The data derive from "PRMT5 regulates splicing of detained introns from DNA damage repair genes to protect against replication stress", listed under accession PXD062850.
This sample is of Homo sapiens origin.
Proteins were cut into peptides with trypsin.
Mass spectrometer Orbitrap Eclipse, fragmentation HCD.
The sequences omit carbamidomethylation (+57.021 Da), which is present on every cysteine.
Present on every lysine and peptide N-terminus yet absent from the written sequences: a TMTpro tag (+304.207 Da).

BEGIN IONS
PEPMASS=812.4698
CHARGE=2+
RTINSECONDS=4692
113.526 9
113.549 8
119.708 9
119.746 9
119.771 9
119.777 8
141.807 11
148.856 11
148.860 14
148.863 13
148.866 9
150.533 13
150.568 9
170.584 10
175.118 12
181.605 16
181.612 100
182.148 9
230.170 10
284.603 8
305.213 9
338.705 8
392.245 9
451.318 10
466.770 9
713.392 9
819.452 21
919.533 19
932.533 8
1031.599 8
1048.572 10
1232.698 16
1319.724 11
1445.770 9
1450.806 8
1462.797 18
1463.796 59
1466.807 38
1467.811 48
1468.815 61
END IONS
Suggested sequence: SALENIVFAVTR (high, 99%)
Modified residues: only the fixed ones | Backbone bonds with an ion: 7 of 11 | Precursor neutral mass: 1622.925 Da | Residues whose order the peaks leave open: A2-L3, F8-T11
Marked peaks: y1 +R = 175.12, y8 = 919.53, y9 +E = 1048.57, y11 +AL = 1232.70, b1 +S = 392.25, b5 = 819.45, b6 +I = 932.53, b7 +V = 1031.60, cleaved tag = 305.21